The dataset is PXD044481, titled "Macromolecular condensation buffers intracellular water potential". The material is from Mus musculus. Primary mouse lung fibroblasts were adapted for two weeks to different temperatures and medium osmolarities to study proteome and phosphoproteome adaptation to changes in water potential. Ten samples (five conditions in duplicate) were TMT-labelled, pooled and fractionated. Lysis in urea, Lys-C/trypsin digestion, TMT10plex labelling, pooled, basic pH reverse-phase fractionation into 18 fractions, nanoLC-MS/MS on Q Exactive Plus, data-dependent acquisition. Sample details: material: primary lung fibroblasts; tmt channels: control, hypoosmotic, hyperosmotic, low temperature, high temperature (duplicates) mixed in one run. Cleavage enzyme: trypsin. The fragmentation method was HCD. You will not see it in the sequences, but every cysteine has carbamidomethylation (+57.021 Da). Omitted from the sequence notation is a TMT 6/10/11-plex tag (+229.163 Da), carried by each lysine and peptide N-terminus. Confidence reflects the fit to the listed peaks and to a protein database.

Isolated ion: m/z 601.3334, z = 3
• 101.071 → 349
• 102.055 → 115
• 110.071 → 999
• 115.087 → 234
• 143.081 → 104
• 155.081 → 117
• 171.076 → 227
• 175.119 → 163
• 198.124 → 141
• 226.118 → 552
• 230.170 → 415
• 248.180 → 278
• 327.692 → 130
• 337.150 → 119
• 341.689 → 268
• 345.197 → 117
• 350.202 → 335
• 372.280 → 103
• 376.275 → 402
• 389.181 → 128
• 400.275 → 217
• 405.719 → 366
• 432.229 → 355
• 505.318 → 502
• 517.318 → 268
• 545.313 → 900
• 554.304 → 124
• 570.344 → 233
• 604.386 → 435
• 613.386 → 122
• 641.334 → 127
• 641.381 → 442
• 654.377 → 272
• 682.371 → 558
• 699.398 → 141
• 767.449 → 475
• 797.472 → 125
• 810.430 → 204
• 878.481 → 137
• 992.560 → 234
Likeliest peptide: DSLHQPQYVEK - very strong, 99%
Elemental formula: C75[13C]8H130N18[15N]2O24; Intensity explained: 71%; Bond coverage: 9 of 10; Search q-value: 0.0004
Interpreted peaks:
• 101.071 → 349 <Q immonium>
• 102.055 → 115 <E immonium>
• 110.071 → 999 <H immonium>
• 115.087 → 234 <?>
• 143.081 → 104 <?>
• 155.081 → 117 <?>
• 171.076 → 227 <?>
• 175.119 → 163 <?>
• 198.124 → 141 <internal QP-CO>
• 226.118 → 552 <internal QP>
• 230.170 → 415 <cleaved tag>
• 248.180 → 278 <?>
• 327.692 → 130 <?>
• 337.150 → 119 <?>
• 341.689 → 268 <b4++>
• 345.197 → 117 <b1>
• 350.202 → 335 <?>
• 372.280 → 103 <?>
• 376.275 → 402 <y1>
• 389.181 → 128 <internal PQY>
• 400.275 → 217 <?>
• 405.719 → 366 <b5++>
• 432.229 → 355 <b2>
• 505.318 → 502 <y2>
• 517.318 → 268 <a3>
• 545.313 → 900 <b3>
• 554.304 → 124 <?>
• 570.344 → 233 <?>
• 604.386 → 435 <y3>
• 613.386 → 122 <?>
• 641.334 → 127 <?>
• 641.381 → 442 <?>
• 654.377 → 272 <a4>
• 682.371 → 558 <b4>
• 699.398 → 141 <?>
• 767.449 → 475 <y4>
• 797.472 → 125 <?>
• 810.430 → 204 <b5>
• 878.481 → 137 <y5-NH3>
• 992.560 → 234 <y6>